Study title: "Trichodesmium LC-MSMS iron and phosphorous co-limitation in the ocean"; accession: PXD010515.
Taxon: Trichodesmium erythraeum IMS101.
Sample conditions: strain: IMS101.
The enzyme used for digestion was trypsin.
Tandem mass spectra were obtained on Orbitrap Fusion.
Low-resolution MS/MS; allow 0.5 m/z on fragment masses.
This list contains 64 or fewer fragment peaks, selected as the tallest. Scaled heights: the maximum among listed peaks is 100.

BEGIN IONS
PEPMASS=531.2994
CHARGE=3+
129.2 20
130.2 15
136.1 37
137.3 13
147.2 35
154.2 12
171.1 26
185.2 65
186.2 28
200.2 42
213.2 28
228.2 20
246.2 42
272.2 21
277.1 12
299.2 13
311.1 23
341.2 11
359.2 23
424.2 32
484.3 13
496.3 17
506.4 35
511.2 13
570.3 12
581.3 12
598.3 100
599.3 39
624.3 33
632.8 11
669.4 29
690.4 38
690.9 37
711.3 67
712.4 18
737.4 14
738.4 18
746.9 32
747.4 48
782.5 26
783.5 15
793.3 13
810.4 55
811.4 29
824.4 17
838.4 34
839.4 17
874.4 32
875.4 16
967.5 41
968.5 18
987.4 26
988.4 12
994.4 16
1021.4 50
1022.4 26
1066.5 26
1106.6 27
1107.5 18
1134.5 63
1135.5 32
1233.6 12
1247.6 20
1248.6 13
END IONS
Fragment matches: 129.2 y1-H2O | 136.1 Y immonium | 147.2 y1 | 185.2 a2 | 213.2 b2 | 228.2 y2-H2O | 246.2 y2 | 341.2 y3-H2O | 359.2 y3 | 484.3 b4 | 506.4 y4 | 570.3 a5 | 581.3 b5-NH3 | 598.3 b5 | 599.3 b5 iso1 | 632.8 y10++ | 669.4 y5 | 690.4 y11++ | 747.4 y12++ | 782.5 y6 | 783.5 y6 iso1 | 810.4 b7 | 811.4 b7 iso1 | 994.4 y8 | 1233.6 b10
Assignment: VLDRNPDLYFIVK
Certainty: near certain, 99%
Alternative assignments: none
Elemental formula: C75H118N18O20; Theoretical neutral mass: 1590.8770 Da; Mass error: -0.4 ppm; Intensity explained: 44%; Backbone bonds with an ion: 11 of 12; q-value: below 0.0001; Organism: Trichodesmium erythraeum; Residues the ladder does not order: P6-D7